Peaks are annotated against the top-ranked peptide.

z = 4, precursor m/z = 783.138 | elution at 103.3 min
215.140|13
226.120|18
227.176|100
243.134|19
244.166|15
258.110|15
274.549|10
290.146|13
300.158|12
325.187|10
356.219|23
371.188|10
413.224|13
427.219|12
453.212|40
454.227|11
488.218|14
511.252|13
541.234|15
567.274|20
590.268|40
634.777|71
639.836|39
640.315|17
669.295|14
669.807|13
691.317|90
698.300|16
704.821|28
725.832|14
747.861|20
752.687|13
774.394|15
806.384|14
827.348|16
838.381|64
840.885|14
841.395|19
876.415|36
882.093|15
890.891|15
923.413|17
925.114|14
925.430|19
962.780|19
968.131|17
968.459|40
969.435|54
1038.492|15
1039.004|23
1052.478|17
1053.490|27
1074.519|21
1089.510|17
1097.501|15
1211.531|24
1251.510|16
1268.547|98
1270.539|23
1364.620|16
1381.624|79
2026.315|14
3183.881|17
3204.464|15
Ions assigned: y2 at 290.146; y3 at 453.212; y4 at 590.268; y5 at 691.317; y6 at 838.381; y7 at 969.435; y8 at 1097.501; y9 at 1211.531; y10 at 1268.547; y10^2+ at 634.777; y11 at 1381.624; y12^2+ at 747.861; y14^2+ at 840.885; y15^2+ at 876.415; y18^2+ at 1039.004; y19^2+ at 1074.519; y24^3+ at 925.430; y25^3+ at 968.459; b2 at 227.176; b3 at 356.219; b11^2+ at 640.315; y10-17 at 1251.510; y11-17 at 1364.620; b10-17^2+ at 567.274; internal LE-28 at 215.140; internal LE at 243.134; internal ADA at 258.110; internal Q[Deamidated]VA at 300.158; internal LEMN at 488.218
Candidates, best first:
1) LLEMNLMHAPQ[Deamidated]VADAILGNQMFTHYDR [70%]
2) LLEMNLMHAPQVADAILGNQMFTHYDR picked at isotope +1 [15%]
3) LLEMN[Deamidated]LMHAPQVADAILGNQMFTHYDR [10%]

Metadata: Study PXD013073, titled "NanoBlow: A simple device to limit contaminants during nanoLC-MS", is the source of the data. Derived from Mus musculus. Sample details: material: brain tryptic digest; dose: 100 ng peptide injected. Enzyme used for proteolysis: trypsin. MS/MS on Q Exactive, fragmentation by HCD.